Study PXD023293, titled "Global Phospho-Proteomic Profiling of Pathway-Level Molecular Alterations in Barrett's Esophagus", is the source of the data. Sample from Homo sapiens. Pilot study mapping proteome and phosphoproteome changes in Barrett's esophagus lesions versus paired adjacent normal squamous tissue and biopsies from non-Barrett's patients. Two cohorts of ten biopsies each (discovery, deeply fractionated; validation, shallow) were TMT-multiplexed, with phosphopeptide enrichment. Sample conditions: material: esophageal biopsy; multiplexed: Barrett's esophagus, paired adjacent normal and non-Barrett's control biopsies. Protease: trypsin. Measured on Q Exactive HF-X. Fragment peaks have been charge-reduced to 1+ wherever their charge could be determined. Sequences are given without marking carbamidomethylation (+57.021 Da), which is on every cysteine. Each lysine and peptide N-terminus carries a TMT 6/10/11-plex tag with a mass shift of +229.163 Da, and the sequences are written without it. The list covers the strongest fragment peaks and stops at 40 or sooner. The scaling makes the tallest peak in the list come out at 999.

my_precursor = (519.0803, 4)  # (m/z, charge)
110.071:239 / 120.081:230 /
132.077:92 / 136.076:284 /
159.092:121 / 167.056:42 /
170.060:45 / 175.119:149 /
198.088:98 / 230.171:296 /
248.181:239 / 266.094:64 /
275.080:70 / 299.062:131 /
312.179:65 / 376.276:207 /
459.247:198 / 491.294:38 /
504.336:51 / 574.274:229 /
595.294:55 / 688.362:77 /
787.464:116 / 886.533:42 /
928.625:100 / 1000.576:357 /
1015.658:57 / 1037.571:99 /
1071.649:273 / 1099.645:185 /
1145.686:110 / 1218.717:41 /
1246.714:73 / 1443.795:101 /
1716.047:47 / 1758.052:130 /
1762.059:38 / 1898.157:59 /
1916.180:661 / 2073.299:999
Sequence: KIIDSVRGELQK, high
PTMs: only the fixed ones; Chemical formula: C84[13C]12H168N21[15N]3O25; Theoretical neutral mass: 2072.2926 Da; Mass error: -0.2 ppm; Share of listed intensity explained: 28%; Bond coverage: 4 of 11; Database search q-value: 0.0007; Source protein: Cytoplasmic dynein 1 heavy chain 1 (DYNC1H1, Q14204); Residues: 2286-2297; Organism: Homo sapiens; Residues the ladder does not order: K1-D4, V6-L10
Marked peaks:
m/z 230.17: cleaved tag
m/z 376.28: y1
m/z 504.34: y2
m/z 928.63: b4
m/z 1015.66: b5
m/z 1145.69: y8
m/z 2073.30: prec